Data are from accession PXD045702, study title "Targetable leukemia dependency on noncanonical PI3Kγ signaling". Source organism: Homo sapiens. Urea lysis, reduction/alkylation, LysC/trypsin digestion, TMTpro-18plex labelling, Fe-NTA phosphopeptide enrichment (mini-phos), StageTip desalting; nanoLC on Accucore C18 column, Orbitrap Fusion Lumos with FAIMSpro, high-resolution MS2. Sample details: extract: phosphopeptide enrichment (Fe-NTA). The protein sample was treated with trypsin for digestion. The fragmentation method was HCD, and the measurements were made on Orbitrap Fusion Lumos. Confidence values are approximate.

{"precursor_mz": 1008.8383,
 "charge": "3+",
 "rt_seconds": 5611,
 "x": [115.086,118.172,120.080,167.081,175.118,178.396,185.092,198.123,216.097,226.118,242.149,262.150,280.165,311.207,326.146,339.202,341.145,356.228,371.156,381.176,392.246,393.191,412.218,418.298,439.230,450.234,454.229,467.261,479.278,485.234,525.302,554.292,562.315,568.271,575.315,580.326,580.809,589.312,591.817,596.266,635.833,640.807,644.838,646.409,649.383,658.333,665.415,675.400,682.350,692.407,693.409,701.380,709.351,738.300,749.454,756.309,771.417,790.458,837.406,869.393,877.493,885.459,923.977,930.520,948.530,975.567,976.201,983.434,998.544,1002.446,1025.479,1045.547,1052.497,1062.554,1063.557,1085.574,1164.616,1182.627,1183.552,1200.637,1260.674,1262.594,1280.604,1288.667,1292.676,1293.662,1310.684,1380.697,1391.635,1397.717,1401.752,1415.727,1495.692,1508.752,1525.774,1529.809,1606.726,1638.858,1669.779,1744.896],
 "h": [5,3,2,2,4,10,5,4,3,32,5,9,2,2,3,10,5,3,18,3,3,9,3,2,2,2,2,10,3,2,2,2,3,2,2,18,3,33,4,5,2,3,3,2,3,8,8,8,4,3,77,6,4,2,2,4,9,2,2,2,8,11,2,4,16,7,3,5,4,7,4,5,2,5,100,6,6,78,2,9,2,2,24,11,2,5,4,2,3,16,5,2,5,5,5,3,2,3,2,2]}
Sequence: (tmtpro)-SSTLPSADPQLQSQPSLNLS(ph)PVMSR
Match confidence: high
PTMs: a TMTpro tag on the N-terminus and phosphorylation on S20
Monoisotopic mass: 3023.4960 Da
Precursor mass error: -1.0 ppm
Matched intensity: 83%
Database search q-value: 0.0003
From protein: Transcription factor E2F7 (E2F7, Q96AV8)
Protein positions: 806-830
Protein's organism: Homo sapiens
Measured neutral mass: 3023.493 Da
Fragment annotation: y1 = 175.118, y2 = 262.150, y3 = 393.191, y5 = 589.312, y6 = 756.309, y7 = 869.393, y8 = 983.434, y10 = 1183.552, y11 = 1280.604, y11^2+ = 640.807, y13 = 1495.692, b1 = 392.246, b2 = 479.278, b3 = 580.326, b4 = 693.409, b5 = 790.458, b6 = 877.493, b7 = 948.530, b8 = 1063.557, b10 = 1288.667, b11 = 1401.752, b12 = 1529.809, b14 = 1744.896, y6-H3PO4 = 658.333, y6-H2O = 738.300, y7-H3PO4 = 771.417, y8-H3PO4 = 885.459, y9-H3PO4 = 998.544, y10-H3PO4 = 1085.574, y11-H3PO4 = 1182.627, y11-H2O = 1262.594, y11-H3PO4^2+ = 591.817, y12-H3PO4 = 1310.684, y12-NH3 = 1391.635, y13-H3PO4 = 1397.717, y14-H3PO4 = 1525.774, y14-NH3 = 1606.726, y15-H3PO4 = 1638.858, b3-H2O = 562.315, b4-H2O = 675.400, b7-H2O = 930.520, b8-H2O = 1045.547, a4 = 665.415, a10 = 1260.674, internal PS-H2O = 167.081, internal PS = 185.092, internal PQ-CO = 198.123, internal QS = 216.097, internal PQ = 226.118, internal QL = 242.149, internal PQL = 339.202, internal DPQ = 341.145, internal PSAD = 371.156, internal PSLN = 412.218, internal DPQL = 454.229, internal PQLQ = 467.261, internal PSLNL = 525.302, internal PQLQS = 554.292, internal PSADPQ = 596.266, internal PQLQSQ = 682.350